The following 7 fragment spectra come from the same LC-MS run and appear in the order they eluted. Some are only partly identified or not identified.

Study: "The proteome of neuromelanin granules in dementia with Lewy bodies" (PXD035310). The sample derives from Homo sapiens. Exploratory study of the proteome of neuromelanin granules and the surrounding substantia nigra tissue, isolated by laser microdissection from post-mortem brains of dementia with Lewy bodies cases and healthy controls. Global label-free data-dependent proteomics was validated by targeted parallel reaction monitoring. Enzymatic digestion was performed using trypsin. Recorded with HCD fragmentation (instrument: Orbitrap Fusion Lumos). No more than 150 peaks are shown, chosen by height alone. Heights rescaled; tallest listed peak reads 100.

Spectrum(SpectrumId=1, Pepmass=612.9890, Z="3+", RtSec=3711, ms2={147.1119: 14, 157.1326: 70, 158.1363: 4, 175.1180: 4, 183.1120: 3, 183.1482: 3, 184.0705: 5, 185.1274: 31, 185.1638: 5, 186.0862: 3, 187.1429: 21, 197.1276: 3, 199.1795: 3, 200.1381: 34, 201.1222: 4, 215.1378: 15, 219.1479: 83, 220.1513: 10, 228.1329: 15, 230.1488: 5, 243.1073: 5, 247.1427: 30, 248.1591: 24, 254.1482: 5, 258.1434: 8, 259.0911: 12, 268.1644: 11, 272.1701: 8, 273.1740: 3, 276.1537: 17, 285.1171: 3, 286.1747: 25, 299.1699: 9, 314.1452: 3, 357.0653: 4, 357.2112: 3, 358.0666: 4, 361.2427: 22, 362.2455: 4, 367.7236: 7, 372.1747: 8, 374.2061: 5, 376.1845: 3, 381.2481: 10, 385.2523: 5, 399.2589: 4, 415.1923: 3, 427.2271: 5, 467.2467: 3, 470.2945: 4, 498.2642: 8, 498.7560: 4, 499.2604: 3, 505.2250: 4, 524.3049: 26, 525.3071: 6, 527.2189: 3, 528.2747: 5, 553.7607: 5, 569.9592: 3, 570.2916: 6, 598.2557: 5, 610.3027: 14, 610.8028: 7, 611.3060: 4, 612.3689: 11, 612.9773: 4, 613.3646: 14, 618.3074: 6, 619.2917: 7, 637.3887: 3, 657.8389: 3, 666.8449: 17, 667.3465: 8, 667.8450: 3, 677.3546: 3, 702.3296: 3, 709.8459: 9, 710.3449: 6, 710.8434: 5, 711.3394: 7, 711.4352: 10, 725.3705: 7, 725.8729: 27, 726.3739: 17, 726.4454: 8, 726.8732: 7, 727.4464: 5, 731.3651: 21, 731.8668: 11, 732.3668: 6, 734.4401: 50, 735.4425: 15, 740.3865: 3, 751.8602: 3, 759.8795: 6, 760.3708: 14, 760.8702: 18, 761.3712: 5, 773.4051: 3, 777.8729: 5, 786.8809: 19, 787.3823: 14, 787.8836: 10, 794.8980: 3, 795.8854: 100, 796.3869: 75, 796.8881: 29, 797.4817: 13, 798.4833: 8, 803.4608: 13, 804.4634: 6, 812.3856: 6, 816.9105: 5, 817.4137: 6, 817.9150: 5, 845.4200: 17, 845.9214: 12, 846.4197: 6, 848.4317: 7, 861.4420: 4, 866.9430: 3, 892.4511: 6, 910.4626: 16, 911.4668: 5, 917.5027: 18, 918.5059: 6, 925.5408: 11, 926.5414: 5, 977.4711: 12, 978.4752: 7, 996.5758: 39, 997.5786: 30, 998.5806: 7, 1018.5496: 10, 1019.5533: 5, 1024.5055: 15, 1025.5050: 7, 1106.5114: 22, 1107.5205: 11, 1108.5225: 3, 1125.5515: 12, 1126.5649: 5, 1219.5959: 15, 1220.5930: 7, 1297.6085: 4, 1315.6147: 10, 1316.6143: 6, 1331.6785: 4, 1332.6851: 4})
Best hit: AITIANQTNC[+57.0215]P[+15.9949]LYITK - 45%
Ion assignments: 147.1119 [y1], 157.1326 [a2], 158.1363 [a2 13C], 185.1274 [b2], 230.1488 [y2-H2O], 248.1591 [y2], 268.1644 [b3-H2O], 286.1747 [b3], 299.1699 [internal-IAN], 314.1452 [internal-ANQ], 361.2427 [y3], 362.2455 [y3 13C], 381.2481 [b4-H2O], 399.2589 [b4], 415.1923 [internal-ANQT], 427.2271 [internal-IANQ], 470.2945 [b5], 524.3049 [y4], 525.3071 [y4 13C], 618.3074 [y10-H2O++], 637.3887 [y5], 711.3394 [y12-NH3++], 892.4511 [y7-H2O], 910.4626 [y7], 911.4668 [y7 13C], 1024.5055 [y8], 1025.5050 [y8 13C], 1125.5515 [y9]

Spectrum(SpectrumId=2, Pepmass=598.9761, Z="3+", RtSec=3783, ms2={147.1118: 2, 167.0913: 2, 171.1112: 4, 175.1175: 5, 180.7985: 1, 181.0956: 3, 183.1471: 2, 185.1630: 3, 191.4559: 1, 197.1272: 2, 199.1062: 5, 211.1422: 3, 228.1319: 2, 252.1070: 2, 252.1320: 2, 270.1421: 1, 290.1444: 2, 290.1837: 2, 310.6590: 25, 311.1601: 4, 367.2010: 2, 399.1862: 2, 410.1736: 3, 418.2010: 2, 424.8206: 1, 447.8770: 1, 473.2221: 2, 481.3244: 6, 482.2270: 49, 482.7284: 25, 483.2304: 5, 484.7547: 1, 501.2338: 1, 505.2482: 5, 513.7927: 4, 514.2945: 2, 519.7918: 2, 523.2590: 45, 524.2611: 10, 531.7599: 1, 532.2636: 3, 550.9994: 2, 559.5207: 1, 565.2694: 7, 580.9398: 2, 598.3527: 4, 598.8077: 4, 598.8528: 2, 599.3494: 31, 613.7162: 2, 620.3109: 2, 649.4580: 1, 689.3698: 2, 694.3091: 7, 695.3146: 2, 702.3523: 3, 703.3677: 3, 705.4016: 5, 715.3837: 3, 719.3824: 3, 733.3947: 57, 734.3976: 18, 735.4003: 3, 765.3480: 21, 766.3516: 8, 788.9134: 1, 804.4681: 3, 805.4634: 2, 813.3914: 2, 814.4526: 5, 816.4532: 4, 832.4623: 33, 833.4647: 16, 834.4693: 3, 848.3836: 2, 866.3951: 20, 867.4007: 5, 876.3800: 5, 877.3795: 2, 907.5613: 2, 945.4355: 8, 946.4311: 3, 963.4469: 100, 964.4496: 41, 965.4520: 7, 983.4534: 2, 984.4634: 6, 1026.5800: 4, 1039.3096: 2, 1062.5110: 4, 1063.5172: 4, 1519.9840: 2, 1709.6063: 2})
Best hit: [+57.0215]-HGGTIPIVPTAEFQDR - 50% or H[+57.0215]GGTIPIVPTAEFQDR - 20%
Same sequence; the site is what is uncertain.
Ion assignments (top candidate): 167.0913 [a1], 171.1112 [internal-PT-CO], 175.1175 [y1], 181.0956 [internal-PT-H2O], 183.1471 [internal-IP-CO], 197.1272 [internal-VP], 199.1062 [internal-PT], 211.1422 [internal-IP], 252.1070 [b2], 252.1320 [internal-PTA-H2O], 270.1421 [internal-PTA], 290.1444 [y2], 310.6590 [b6++], 311.1601 [b6++ 13C], 367.2010 [b7++], 399.1862 [internal-PTAE], 410.1736 [b4], 418.2010 [y3], 473.2221 [y8-H2O++], 482.2270 [y8++], 482.7284 [y8++ 13C], 483.2304 [y8++ 13C2], 505.2482 [b5-H2O], 523.2590 [b5], 524.2611 [b5 13C], 531.7599 [y9++], 565.2694 [y4], 620.3109 [b6], 694.3091 [y5], 695.3146 [y5 13C], 705.4016 [a7], 715.3837 [b7-H2O], 733.3947 [b7], 734.3976 [b7 13C], 735.4003 [b7 13C2], 765.3480 [y6], 766.3516 [y6 13C], 804.4681 [a8], 814.4526 [b8-H2O], 832.4623 [b8], 833.4647 [b8 13C], 834.4693 [b8 13C2], 848.3836 [y7-H2O], 866.3951 [y7], 867.4007 [y7 13C], 945.4355 [y8-H2O], 946.4311 [y8-H2O 13C], 963.4469 [y8], 964.4496 [y8 13C], 965.4520 [y8 13C2], 1062.5110 [y9], 1063.5172 [y9 13C]

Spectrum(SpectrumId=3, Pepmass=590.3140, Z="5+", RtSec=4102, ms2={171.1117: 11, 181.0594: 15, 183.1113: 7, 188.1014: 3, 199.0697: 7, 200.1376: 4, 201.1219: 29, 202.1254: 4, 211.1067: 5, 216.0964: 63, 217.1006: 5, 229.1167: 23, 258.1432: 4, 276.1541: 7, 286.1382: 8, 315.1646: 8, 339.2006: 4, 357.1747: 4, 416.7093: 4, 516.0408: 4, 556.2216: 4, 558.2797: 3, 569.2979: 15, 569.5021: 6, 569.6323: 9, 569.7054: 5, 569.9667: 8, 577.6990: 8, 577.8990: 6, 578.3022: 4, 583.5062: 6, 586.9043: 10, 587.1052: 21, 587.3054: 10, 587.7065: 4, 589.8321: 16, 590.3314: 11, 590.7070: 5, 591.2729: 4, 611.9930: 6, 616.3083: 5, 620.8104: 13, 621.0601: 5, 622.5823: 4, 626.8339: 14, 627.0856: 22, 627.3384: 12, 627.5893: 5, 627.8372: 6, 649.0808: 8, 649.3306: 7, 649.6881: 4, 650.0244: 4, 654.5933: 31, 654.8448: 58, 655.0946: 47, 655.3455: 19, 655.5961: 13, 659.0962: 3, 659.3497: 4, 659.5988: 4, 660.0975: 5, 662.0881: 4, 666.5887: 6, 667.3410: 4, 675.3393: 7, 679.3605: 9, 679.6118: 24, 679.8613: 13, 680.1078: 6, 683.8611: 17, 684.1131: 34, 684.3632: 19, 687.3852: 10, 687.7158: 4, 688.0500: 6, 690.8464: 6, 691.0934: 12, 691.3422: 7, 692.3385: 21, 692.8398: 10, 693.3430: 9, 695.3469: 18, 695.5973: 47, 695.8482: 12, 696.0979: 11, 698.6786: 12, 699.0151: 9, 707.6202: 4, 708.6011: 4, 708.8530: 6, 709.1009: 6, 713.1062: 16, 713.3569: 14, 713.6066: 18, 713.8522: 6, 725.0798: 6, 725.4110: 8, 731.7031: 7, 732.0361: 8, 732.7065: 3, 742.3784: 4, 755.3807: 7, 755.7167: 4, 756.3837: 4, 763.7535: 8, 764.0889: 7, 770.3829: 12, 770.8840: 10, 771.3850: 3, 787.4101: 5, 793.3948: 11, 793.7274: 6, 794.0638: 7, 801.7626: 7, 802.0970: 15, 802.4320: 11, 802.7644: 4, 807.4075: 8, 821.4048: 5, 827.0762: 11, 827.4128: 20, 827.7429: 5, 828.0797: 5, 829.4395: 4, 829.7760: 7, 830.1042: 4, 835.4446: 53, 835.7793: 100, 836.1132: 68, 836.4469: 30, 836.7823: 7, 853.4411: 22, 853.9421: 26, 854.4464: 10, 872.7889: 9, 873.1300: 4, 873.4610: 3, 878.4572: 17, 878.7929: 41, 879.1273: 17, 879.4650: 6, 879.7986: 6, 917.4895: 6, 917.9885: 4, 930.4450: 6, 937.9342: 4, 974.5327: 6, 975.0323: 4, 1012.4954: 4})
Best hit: SQVETDDLILKPGVVHVIDVDRGE[+57.0215]EK - 15% or SQVETDDLILKPGVVH[+57.0215]VIDVDRGEEK - 15%
Same sequence; the site is what is uncertain.
Ion assignments (top candidate): 188.1014 [a2], 199.0697 [b2-NH3], 216.0964 [b2], 217.1006 [b2 13C], 258.1432 [y2-H2O], 276.1541 [y2], 315.1646 [b3], 569.2979 [y15+++], 569.6323 [y15+++ 13C], 569.9667 [y15+++ 13C2], 586.9043 [p-NH3^5], 587.1052 [p-NH3^5 13C], 587.3054 [p-NH3^5 13C2], 611.9930 [y16+++], 649.6881 [y17+++], 650.0244 [y17+++ 13C], 675.3393 [y5], 687.3852 [y18+++], 687.7158 [y18+++ 13C], 688.0500 [y18+++ 13C2], 725.0798 [y19+++], 725.4110 [y19+++ 13C], 801.7626 [y21+++], 802.0970 [y21+++ 13C], 802.4320 [y21+++ 13C2], 802.7644 [y21+++ 13C3], 829.4395 [b23+++], 829.7760 [b23+++ 13C], 830.1042 [b23+++ 13C2], 835.4446 [y22+++], 835.7793 [y22+++ 13C], 836.1132 [y22+++ 13C2], 836.4469 [y22+++ 13C3], 853.4411 [y15++], 853.9421 [y15++ 13C], 854.4464 [y15++ 13C2], 878.4572 [y23+++], 878.7929 [y23+++ 13C], 879.1273 [y23+++ 13C2], 879.4650 [y23+++ 13C3], 917.4895 [y16++], 917.9885 [y16++ 13C]

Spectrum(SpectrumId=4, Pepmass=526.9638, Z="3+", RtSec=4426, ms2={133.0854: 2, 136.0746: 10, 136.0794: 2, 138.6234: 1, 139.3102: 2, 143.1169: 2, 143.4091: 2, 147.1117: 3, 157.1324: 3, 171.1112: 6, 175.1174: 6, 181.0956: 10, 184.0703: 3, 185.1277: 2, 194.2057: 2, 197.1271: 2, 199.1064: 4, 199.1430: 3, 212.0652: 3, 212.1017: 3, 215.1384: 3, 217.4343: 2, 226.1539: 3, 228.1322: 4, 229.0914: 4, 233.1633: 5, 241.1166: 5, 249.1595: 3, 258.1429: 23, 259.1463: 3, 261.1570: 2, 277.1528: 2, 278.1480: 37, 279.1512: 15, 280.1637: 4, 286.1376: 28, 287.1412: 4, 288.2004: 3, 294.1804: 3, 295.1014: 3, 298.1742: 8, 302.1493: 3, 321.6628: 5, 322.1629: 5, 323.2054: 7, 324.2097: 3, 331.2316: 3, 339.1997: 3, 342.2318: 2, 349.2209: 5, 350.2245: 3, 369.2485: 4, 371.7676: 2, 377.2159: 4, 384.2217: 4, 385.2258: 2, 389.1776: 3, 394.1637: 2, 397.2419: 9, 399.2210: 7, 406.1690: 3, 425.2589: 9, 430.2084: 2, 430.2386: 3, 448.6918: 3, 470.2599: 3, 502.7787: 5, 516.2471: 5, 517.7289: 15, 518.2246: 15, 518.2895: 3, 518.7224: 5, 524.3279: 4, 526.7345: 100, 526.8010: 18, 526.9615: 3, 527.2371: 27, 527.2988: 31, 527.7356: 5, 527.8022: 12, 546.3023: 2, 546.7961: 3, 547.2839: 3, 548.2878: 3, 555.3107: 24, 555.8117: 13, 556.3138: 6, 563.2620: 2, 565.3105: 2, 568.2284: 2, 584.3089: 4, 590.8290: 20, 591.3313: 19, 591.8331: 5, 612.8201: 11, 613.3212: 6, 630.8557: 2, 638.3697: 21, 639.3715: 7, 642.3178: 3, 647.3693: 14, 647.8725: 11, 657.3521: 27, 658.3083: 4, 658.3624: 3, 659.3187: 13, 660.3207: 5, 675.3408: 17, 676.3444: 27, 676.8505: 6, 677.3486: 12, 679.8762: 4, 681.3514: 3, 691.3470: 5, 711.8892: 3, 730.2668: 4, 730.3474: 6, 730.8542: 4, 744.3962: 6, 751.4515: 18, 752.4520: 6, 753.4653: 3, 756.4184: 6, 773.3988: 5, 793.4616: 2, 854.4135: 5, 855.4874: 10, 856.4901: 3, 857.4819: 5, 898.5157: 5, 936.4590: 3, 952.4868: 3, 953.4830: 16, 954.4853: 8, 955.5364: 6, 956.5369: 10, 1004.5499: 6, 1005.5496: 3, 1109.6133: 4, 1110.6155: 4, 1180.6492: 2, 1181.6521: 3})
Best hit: [+57.0215]-VEIAGPGFINVHLR - 80%
Ion assignments: 175.1174 [y1], 212.1017 [internal-GPG], 258.1429 [a2], 259.1463 [a2 13C], 286.1376 [b2], 287.1412 [b2 13C], 288.2004 [y2], 302.1493 [internal-PGF], 339.1997 [internal-IAGP], 399.2210 [b3], 425.2589 [y3], 470.2599 [b4], 518.2895 [y9-NH3++], 524.3279 [y4], 526.9615 [p+++], 546.7961 [y10-NH3++], 555.3107 [y10++], 555.8117 [y10++ 13C], 556.3138 [y10++ 13C2], 590.8290 [y11++], 591.3313 [y11++ 13C], 591.8331 [y11++ 13C2], 638.3697 [y5], 639.3715 [y5 13C], 647.3693 [y12++], 647.8725 [y12++ 13C], 681.3514 [b7], 711.8892 [y13++], 751.4515 [y6], 752.4520 [y6 13C], 898.5157 [y7], 955.5364 [y8], 1109.6133 [y10], 1110.6155 [y10 13C], 1180.6492 [y11], 1181.6521 [y11 13C]

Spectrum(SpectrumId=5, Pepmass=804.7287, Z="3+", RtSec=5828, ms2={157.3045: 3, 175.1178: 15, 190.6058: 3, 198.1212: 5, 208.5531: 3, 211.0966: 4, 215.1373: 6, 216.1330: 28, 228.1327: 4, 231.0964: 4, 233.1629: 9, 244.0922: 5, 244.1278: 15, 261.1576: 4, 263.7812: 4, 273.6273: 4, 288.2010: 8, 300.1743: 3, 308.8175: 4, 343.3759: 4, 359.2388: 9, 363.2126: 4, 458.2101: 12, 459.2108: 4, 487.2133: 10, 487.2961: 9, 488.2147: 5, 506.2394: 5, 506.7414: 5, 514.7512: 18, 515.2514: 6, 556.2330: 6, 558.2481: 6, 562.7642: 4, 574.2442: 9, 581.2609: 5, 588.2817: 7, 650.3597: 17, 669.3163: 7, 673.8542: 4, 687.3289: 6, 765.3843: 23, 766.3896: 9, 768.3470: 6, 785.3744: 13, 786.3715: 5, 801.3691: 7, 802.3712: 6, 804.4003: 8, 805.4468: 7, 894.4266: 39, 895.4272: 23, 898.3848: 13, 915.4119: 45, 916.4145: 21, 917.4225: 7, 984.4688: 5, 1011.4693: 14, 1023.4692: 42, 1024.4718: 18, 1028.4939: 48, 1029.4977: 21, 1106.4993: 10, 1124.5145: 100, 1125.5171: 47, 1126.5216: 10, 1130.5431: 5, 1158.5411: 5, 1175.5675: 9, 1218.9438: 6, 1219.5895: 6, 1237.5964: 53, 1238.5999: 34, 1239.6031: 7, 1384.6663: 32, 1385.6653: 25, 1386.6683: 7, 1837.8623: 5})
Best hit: no reliable match

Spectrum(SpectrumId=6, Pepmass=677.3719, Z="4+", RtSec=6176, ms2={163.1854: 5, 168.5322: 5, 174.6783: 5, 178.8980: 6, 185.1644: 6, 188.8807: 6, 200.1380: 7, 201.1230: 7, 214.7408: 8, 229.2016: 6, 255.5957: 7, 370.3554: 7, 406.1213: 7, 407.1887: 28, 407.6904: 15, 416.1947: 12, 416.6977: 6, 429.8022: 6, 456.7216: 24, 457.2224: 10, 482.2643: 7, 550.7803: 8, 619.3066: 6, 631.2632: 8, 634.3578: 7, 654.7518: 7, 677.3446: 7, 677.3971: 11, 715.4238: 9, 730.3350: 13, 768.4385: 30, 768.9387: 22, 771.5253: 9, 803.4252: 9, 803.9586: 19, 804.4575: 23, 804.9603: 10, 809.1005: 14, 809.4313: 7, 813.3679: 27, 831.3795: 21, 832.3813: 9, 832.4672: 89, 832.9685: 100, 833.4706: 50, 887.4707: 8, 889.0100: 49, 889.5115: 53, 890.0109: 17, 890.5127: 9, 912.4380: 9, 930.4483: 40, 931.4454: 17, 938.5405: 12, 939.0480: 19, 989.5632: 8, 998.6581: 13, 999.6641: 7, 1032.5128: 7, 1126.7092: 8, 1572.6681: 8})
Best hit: [+57.0215]-SKDDQVTVIGAGVTLHEALAAAELLK - 15% or SK[+57.0215]DDQVTVIGAGVTLHEALAAAELLK - 5% or SKD[+57.0215]DQVTVIGAGVTLHEALAAAELLK - 5% or SKDD[+57.0215]QVTVIGAGVTLHEALAAAELLK - 5%
Same sequence; the site is what is uncertain.
Ion assignments (top candidate): 201.1230 [internal-VT], 407.1887 [b7-H2O++], 407.6904 [b7-H2O++ 13C], 416.1947 [b7++], 416.6977 [b7++ 13C], 456.7216 [b8-H2O++], 457.2224 [b8-H2O++ 13C], 550.7803 [b10++], 631.2632 [b5], 715.4238 [y7], 730.3350 [b6], 768.4385 [y15++], 768.9387 [y15++ 13C], 803.9586 [y16++], 804.4575 [y16++ 13C], 804.9603 [y16++ 13C2], 813.3679 [b7-H2O], 831.3795 [b7], 832.3813 [b7 13C], 832.4672 [y17++], 832.9685 [y17++ 13C], 833.4706 [y17++ 13C2], 889.0100 [y18++], 889.5115 [y18++ 13C], 890.0109 [y18++ 13C2], 890.5127 [y18++ 13C3], 912.4380 [b8-H2O], 930.4483 [b8], 931.4454 [b8 13C], 938.5405 [y19++], 939.0480 [y19++ 13C]

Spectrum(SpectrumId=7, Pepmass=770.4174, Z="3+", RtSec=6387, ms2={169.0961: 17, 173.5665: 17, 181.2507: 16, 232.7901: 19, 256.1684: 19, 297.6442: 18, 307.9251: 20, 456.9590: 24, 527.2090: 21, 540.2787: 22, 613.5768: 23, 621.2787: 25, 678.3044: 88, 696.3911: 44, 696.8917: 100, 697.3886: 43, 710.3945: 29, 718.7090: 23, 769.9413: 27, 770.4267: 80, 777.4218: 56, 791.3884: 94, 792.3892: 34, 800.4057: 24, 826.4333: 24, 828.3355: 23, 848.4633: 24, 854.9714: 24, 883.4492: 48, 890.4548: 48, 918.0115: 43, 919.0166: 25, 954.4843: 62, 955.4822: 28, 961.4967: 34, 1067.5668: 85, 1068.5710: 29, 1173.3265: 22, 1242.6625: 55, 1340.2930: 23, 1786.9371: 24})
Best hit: [+57.0215]-ALGVEQDLALPAIAVIGDQSSGK - 15% or ALGVEQD[+57.0215]LALPAIAVIGDQSSGK - 5% or ALGVE[+57.0215]QDLALPAIAVIGDQSSGK - 5%
Same sequence; the site is what is uncertain.
Ion assignments (top candidate): 169.0961 [internal-PA], 621.2787 [y6], 678.3044 [y7], 791.3884 [y8], 792.3892 [y8 13C], 883.4492 [b8], 890.4548 [y9], 954.4843 [b9], 955.4822 [b9 13C], 961.4967 [y10], 1067.5668 [b10], 1068.5710 [b10 13C], 1242.6625 [y13], 1786.9371 [b18-NH3]